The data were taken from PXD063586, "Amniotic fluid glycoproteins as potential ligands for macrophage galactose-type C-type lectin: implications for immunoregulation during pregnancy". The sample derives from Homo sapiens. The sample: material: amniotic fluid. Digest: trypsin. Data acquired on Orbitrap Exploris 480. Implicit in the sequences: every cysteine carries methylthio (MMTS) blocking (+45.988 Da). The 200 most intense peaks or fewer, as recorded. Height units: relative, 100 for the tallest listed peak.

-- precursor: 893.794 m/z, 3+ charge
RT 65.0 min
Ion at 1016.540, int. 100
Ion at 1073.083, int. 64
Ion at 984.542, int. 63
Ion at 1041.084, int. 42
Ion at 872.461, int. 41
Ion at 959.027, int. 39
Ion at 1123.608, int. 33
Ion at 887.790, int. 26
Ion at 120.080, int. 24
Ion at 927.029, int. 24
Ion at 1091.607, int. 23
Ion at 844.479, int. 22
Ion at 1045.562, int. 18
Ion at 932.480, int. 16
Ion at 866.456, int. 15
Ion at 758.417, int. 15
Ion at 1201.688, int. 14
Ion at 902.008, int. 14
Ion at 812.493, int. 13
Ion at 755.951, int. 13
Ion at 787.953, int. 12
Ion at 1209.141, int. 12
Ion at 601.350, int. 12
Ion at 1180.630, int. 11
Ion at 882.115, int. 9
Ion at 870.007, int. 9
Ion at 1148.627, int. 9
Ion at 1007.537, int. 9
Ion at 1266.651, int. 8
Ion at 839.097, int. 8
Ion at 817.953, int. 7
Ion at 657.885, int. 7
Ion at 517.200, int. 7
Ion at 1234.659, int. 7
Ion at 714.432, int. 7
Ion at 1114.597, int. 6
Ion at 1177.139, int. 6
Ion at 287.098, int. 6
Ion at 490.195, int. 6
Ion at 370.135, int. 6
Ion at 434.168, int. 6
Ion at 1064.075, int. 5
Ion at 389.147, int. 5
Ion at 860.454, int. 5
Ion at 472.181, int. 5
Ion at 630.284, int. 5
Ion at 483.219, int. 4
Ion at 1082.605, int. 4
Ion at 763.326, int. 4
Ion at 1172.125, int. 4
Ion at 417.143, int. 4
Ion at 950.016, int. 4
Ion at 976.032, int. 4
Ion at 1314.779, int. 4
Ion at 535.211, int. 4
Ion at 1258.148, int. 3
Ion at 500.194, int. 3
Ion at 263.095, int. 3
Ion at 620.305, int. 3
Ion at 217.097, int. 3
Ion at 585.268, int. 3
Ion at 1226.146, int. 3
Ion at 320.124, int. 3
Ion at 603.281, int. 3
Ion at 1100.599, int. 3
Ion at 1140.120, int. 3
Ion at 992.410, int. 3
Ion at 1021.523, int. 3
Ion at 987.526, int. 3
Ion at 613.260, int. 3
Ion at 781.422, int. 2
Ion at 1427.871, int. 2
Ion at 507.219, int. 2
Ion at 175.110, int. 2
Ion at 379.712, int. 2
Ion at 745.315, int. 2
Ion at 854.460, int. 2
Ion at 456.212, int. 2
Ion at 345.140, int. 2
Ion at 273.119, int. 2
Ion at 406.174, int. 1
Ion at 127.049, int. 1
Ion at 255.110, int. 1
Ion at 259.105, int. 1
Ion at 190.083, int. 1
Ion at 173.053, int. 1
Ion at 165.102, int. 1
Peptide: not identified
Observed mass: 2678.360 Da